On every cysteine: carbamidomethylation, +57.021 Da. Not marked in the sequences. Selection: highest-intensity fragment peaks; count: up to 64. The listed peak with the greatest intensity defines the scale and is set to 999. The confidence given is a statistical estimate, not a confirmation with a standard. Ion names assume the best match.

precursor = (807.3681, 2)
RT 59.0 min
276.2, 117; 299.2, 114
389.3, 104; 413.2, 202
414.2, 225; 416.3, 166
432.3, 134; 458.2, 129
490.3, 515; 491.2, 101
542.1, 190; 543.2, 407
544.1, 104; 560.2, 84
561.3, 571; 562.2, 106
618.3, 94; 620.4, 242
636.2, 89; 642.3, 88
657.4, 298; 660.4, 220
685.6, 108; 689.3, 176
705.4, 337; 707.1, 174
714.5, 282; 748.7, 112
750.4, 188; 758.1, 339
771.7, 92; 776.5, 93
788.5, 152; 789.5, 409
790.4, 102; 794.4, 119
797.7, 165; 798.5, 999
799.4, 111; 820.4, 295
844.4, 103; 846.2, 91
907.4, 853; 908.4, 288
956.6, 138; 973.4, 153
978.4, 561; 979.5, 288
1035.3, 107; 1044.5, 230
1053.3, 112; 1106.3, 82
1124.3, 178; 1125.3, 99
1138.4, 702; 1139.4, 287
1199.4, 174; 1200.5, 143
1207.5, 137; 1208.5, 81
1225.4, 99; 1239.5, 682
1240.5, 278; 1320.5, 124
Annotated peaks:
276.2 y2 +EK
389.3 y3 +I
490.3 y4 +T
561.3 y5 +A
660.4 y6 +V
820.4 y7 +C
907.4 y8 +S
978.4 y9 +A
1138.4 y10 +C
1239.5 y11 +T
620.4 y11++
714.5 y13++ +GM
758.1 y14++ +S
636.2 b6
707.1 b7 +A
794.4 b8 +S
1053.3 b10 +CV
1124.3 b11 +A
1225.4 b12 +T
642.3 y6-H2O
705.4 y13-H2O++
458.2 b5-H2O
689.3 b7-H2O
1035.3 b10-H2O
1106.3 b11-H2O
1207.5 b12-H2O
1320.5 b13-H2O
798.5 prec-H2O++
491.2 y4 M+1
562.2 y5 M+1
908.4 y8 M+1
979.5 y9 M+1
1125.3 b11 M+1
1139.4 y10 M+1
1208.5 b12-H2O M+1
1240.5 y11 M+1
Possible identities:
  VSGMTCASCVATIEK (0.99)
Chemical formula: C64H112N18O24S3
Share of listed intensity explained: 68%
Backbone bonds with an ion: 12 of 14
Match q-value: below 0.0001
Order not fixed by the main ion series: G3-M4, E14-K15

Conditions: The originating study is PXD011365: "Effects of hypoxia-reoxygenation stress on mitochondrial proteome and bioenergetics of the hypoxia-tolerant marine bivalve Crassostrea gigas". The origin of the sample is Magallana gigas. Sample conditions: material: gill mitochondria; extract: phosphoprotein-enriched mitochondrial proteins. Peptides were produced with trypsin as the protease. Peptides were fragmented with CID. MS2 resolution: low (0.5 m/z tolerance).